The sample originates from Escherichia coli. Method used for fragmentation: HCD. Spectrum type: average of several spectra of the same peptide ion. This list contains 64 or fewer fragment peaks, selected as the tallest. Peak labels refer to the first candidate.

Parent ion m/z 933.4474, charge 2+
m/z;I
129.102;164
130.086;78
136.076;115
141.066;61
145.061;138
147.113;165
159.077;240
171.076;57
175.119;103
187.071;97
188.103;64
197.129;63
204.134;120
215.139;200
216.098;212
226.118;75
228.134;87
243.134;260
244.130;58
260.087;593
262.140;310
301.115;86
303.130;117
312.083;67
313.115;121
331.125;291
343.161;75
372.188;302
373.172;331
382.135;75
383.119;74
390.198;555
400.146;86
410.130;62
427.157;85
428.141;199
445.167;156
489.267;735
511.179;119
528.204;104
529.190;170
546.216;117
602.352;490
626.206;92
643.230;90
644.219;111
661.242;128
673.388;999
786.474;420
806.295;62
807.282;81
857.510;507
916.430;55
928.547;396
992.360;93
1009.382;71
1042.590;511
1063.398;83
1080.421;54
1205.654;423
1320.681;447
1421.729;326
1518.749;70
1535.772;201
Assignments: y1+ +K 147.113, y2+ +D 262.140, y3+ +Q 390.198, y4+ +V 489.267, y5+ +L 602.352, y6+ +A 673.388, y7+ +I 786.474, y8+ +A 857.510, y9+ +A 928.547, y10+ +N 1042.590, y11+ +Y 1205.654, y12+ +D 1320.681, y13+ +T 1421.729, y14+ +N 1535.772, b2+ +SG 145.061, b3+ +D 260.087, b4+ +A 331.125, b5+ +N 445.167, b6+ +T 546.216, b7+ +D 661.242, b10+ +YNA 1009.382, b11+ +A 1080.421, y1-H2O+ 129.102, y1-NH3+ 130.086, y2-H2O+ 244.130, y3-H2O+ 372.188, y3-NH3+ 373.172, y14-NH3+ 1518.749, b4-H2O+ 313.115, b5-H2O+ 427.157, b5-NH3+ 428.141, b6-H2O+ 528.204, b6-NH3+ 529.190, b7-H2O+ 643.230, b7-NH3+ 644.219, b8-H2O+ 806.295, b8-NH3+ 807.282, b10-NH3+ 992.360, b11-NH3+ 1063.398, a4+ 303.130, DA-CO internal 159.077, DA internal 187.071, NT-CO internal 188.103, NT internal 216.098, VQ internal 228.134, DAN internal 301.115, VQD internal 343.161, imm Y 136.076
Candidates:
1) SGDANTDYNAAIALVQDK (confident)
PTMs: none; Formula: C78H124N22O31; Residues whose order the peaks leave open: S1-G2